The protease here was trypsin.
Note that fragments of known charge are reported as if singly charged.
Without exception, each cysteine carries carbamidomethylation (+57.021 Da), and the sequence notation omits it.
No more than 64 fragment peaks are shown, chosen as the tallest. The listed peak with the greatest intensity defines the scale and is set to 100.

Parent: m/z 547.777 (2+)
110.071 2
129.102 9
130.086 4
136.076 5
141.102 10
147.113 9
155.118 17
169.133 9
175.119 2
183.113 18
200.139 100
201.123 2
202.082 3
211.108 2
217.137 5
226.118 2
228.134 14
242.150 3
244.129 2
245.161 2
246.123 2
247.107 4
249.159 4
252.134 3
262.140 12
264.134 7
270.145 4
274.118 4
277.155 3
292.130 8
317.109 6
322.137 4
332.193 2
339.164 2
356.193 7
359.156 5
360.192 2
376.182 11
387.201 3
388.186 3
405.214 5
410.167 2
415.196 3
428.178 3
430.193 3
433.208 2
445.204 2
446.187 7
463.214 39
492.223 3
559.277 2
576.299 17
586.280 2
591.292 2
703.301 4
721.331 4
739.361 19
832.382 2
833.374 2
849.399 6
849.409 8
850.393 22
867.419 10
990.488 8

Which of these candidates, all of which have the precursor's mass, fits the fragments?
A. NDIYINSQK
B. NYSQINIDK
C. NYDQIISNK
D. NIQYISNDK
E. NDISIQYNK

Best fit: D
Totals of matched b and y ions: 1 for A, 2 for B, 1 for C, 9 for D and 2 for E.

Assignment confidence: near certain, 99%
Peak identities: 129.102 y1-H2O+, 130.086 y1-NH3+, 136.076 immonium Y, 147.113 y1+, 183.113 IS-H2O internal, 200.139 a2+, 201.123 IS internal, 202.082 SN internal, 211.108 b2-NH3+, 228.134 b2+, 242.150 IQ internal, 244.129 y2-H2O+, 249.159 YI-CO internal, 262.140 y2+, 264.134 QY-CO internal, 277.155 YI internal, 292.130 QY internal, 317.109 SND internal, 339.164 b3-NH3+, 356.193 b3+, 359.156 y3-NH3+, 376.182 y3+, 405.214 IQY internal, 430.193 ISND internal, 445.204 y4-H2O+, 446.187 y4-NH3+, 463.214 y4+, 559.277 y5-NH3+, 576.299 y5+, 739.361 y6+, 849.409 y7-H2O+, 850.393 y7-NH3+, 867.419 y7+